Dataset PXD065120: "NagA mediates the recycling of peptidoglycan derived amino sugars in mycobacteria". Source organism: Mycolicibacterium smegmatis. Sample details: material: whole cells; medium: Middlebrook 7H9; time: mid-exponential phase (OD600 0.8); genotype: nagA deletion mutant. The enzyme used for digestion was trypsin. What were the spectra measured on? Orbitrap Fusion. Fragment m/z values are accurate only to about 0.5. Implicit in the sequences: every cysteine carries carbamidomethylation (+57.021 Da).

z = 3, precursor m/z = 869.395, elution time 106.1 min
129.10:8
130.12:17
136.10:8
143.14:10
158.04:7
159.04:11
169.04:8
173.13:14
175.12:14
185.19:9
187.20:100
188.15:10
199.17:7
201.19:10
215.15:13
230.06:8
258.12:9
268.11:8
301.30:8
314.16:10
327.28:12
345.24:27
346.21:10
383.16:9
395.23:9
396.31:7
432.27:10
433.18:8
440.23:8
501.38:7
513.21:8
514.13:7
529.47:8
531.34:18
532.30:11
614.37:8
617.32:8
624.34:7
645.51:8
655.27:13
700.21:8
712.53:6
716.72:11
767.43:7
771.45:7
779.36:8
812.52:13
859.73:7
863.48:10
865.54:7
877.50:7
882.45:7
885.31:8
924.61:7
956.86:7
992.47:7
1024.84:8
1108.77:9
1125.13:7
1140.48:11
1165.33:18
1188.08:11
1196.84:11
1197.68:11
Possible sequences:
* TLNDDAFVRDWSEMFTM[Oxidation]WPTK: more likely than not, 65%
* TLNDDAFVRDWSEM[Oxidation]FTMWPTK: less likely, 25%
The site of the modification is ambiguous.
Precursor neutral mass: 2605.163 Da
Matched peaks for the leading candidate: 129.10: y1-H2O, 130.12: y1-NH3, 159.04: immonium W, 173.13: y3++, 187.20: a2, 215.15: b2, 301.30: a3, 327.28: y3-H2O, 345.24: y3, 513.21: y4-H2O, 529.47: y8++, 531.34: y4, 779.36: y6, 863.48: p-H2O+++, 1024.84: y16++, 1196.84: y19++